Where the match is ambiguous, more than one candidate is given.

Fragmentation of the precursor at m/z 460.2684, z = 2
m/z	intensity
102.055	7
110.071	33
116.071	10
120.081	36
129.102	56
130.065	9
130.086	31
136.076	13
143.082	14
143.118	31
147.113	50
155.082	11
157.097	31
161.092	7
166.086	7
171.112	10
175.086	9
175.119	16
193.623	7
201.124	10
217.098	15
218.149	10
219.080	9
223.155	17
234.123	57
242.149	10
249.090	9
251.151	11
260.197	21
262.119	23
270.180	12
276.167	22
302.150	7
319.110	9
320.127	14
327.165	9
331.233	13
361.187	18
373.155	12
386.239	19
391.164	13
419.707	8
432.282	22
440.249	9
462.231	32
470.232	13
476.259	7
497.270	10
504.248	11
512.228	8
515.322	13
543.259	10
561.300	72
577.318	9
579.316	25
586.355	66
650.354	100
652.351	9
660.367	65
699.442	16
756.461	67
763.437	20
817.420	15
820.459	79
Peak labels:
y1 147.113
y2 260.197
y3 331.233
y4 432.282
y5 579.316
y6 650.354
y7 763.437
y8 820.459
b2 157.097
b3 270.180
y1-NH3 130.086
y5-CH4SO 515.322
y6-CH4SO 586.355
y7-CH4SO 699.442
y8-CH4SO 756.461
a2 129.102
int GIA 242.149
int AM[Oxidation]T 320.127
int AM[Oxidation]TA 391.164
Sequence: VGIAM[Oxidation]TAIK (prob. 99%)
Molecular formula: C40H74N10O12S
Calculated monoisotopic mass: 918.5208 Da
Explained intensity: 47%
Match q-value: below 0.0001
Measured neutral mass: 918.522 Da
Order not shown by the fragments: none

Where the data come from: Sample species: Drosophila melanogaster. Peptides were produced with trypsin as the protease. Mass spectrometer: Q Exactive. Fragmentation method: HCD.